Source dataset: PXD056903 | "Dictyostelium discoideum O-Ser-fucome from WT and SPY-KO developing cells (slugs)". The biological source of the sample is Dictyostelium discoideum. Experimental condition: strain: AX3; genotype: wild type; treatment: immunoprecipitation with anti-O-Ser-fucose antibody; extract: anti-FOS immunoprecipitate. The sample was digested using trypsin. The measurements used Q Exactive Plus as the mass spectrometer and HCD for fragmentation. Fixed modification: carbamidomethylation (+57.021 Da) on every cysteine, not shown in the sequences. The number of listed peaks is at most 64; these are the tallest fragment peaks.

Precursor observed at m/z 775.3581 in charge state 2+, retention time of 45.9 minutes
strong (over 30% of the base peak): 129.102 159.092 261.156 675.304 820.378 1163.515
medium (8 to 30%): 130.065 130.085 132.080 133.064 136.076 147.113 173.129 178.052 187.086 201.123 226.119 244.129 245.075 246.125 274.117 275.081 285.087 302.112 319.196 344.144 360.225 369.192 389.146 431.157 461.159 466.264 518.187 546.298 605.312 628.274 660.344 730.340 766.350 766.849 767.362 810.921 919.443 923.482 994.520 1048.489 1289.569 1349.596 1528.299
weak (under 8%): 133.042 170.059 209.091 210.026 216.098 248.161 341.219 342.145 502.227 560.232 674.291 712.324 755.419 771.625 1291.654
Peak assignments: y(1) +K (147.113) | y(2) +N (261.156) | y(3) +V (360.225) | y(4) +W (546.298) | y(5) +N (660.344) | y(6) +C (820.378) | y(7) +V (919.443) | y(8) +E (1048.489) | y(9) +D (1163.515) | y(10) +W (1349.596) | y(10) 2+ (675.304) | b(2) +IS (201.123) | b(4) +WD (502.227) | b(6) +EV (730.340) | b(10) (1289.569) | y(1)-H2O (129.102) | y(1)-NH3 (130.085) | y(2)-NH3 (244.129) | b(3)-H2O (369.192) | b(6)-H2O (712.324) | a(2) (173.129) | p-H2O 2+ (766.350) | p-NH3 2+ (766.849) | internal DE (245.075) | internal SW-CO (246.125) | internal SW (274.117) | internal CN (275.081) | internal WD (302.112) | internal DEV (344.144) | internal SWD (389.146) | internal WDE (431.157) | internal CNW (461.159) | internal SWDE (518.187) | internal VCNW (560.232) | immonium C(cam) (133.042) | immonium W (159.092)
Possible sequences:
1. ISWDEVCNWVNK: 99%
Mods: only the fixed ones
Elemental formula: C69H100N18O21S
Intensity explained: 72%
Organism: Dictyostelium discoideum
Stretches of unproven order: I1-S2